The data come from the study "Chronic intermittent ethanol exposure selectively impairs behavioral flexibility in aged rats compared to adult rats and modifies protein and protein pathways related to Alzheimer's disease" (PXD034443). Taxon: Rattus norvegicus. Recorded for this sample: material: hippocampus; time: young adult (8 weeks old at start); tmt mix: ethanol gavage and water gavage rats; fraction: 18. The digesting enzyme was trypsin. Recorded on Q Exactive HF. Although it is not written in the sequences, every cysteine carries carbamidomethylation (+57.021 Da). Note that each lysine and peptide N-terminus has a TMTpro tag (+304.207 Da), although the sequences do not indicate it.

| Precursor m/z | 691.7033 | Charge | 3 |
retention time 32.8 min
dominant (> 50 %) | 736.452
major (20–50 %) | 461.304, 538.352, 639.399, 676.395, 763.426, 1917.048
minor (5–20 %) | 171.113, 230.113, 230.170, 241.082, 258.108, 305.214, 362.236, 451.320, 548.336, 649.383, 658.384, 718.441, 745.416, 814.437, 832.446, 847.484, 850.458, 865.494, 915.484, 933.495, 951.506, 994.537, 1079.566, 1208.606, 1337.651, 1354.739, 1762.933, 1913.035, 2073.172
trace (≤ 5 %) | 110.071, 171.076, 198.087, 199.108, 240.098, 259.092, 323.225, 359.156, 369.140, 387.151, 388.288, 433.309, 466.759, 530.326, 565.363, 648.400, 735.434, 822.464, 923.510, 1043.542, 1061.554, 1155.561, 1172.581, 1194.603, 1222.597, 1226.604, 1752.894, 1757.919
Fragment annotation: 451.32 y_1 +K | 538.35 y_2 +S | 639.40 y_3 +T | 736.45 y_4 +P | 865.49 y_5 +E | 994.54 y_6 +E | 362.24 b_1 +G | 461.30 b_2 +V | 548.34 b_3 +S | 676.40 b_4 +Q | 763.43 b_5 +S | 850.46 b_6 +S | 951.51 b_7 +T | 1079.57 b_8 +Q | 1208.61 b_9 +E | 1337.65 b_10 +E | 718.44 y_4-18 | 847.48 y_5-18 | 530.33 b_3-18 | 658.38 b_4-18 | 745.42 b_5-18 | 832.45 b_6-18 | 933.50 b_7-18 | 1061.55 b_8-18 | 433.31 a_2 | 648.40 a_4 | 735.43 a_5 | 822.46 a_6 | 923.51 a_7 | 171.11 internal PT-28 | 199.11 internal PT | 230.11 internal TQ | 240.10 internal QE-18 | 241.08 internal EE-18 | 258.11 internal QE | 259.09 internal EE | 359.16 internal TQE | 369.14 internal QEE-18 | 387.15 internal QEE | 305.21 tag ion
Interpretation: GVSQSSTQEEPTSK 99%
Mods: only the fixed ones; Formula: C74[13C]14H147N19[15N]4O33; Error: -0.1 ppm; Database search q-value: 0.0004; Neutral mass: 2072.088 Da; Order not fixed by the main ion series: none